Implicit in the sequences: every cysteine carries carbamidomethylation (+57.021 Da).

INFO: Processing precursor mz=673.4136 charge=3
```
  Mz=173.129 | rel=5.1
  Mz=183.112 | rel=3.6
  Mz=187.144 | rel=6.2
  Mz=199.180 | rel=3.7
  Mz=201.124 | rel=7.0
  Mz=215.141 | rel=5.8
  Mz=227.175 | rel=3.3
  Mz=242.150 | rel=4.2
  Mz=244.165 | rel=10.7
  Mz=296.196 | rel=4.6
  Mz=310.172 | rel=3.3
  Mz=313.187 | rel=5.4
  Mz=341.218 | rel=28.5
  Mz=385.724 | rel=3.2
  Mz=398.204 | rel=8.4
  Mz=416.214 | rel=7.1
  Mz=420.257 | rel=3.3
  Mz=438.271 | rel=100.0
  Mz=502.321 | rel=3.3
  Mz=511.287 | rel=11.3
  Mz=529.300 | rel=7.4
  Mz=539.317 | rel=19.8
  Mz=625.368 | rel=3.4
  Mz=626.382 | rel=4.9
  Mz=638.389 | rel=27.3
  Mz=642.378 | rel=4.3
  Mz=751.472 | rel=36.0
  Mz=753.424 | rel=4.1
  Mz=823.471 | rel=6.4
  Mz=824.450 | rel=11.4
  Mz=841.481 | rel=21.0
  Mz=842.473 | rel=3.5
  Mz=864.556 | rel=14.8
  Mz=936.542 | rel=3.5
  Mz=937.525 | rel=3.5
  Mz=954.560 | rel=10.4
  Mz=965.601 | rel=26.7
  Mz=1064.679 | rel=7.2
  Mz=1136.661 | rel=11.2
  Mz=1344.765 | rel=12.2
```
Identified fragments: 244.165 -> y(2) | 341.218 -> y(3) | 438.271 -> y(4) | 539.317 -> y(5) | 638.389 -> y(6) | 751.472 -> y(7) | 864.556 -> y(8) | 965.601 -> y(9) | 1064.679 -> y(10) | 201.124 -> b(2) | 416.214 -> b(4) | 529.300 -> b(5) | 642.378 -> b(6) | 841.481 -> b(8) | 954.560 -> b(9) | 183.112 -> b(2)-18 | 398.204 -> b(4)-18 | 511.287 -> b(5)-18 | 753.424 -> b(7)-17 | 823.471 -> b(8)-18 | 824.450 -> b(8)-17 | 936.542 -> b(9)-18 | 937.525 -> b(9)-17 | 1136.661 -> b(11)-18 | 173.129 -> a(2) | 187.144 -> TI-28 internal | 199.180 -> IL-28 internal | 215.141 -> TI internal | 227.175 -> IL internal | 242.150 -> LQ internal | 313.187 -> LQA internal
Putative peptide: LSNTILQALVTLLVTPPPK - 99%
Modified residues: none | Error: +0.1 ppm | Bonds covered: 14 of 18 | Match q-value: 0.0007 | Precursor neutral mass: 2017.219 Da | Order not shown by the fragments: L1-S2, N3-T4, Q7-A8, P18-K19

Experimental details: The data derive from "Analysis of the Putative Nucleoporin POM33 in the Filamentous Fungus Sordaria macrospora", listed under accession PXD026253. The biological source of the sample is Sordaria macrospora. Proteins were cut into peptides with trypsin. Source instrument: Q Exactive HF. Fragment m/z values are singly charged equivalents where a charge could be assigned, and as recorded otherwise.